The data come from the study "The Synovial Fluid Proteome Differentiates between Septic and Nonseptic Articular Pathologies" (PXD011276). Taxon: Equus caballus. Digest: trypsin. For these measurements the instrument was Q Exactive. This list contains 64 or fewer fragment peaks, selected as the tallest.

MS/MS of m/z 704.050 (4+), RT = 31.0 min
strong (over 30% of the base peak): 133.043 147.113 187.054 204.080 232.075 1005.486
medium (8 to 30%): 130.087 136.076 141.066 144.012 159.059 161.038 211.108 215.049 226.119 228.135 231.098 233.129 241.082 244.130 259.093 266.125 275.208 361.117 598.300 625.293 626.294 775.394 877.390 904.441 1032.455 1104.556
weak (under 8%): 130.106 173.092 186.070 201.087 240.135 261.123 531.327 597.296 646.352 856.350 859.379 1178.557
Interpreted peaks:
147.11 → y1+ +K
531.33 → y4+ +RLD
646.35 → y5+ +D
775.39 → y6+ +E
904.44 → y7+ +E
1005.49 → y8+ +T
1104.56 → y9+ +V
232.08 → b2+ +C[+57.0215]A
361.12 → b3+ +E
130.09 → y1-NH3+
244.13 → y2-H2O+
133.04 → a1+
204.08 → a2+
173.09 → internal AE-CO
201.09 → internal AE
231.10 → internal TE
241.08 → internal EE-H2O
259.09 → internal EE
266.13 → internal HQ
Proposed sequence: C[+57.0215]AEESC[+57.0215]FMHQADDKVTEEDRLDK
Posterior probability: 90%
Alternative assignments: none
Formula: C113H177N33O45S3 | Explained intensity: 59% | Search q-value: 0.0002 | Protein match: Complement C3 (C3, A0A9L0RG95) | Residues the ladder does not order: C1-A2, E4-K14, R20-D22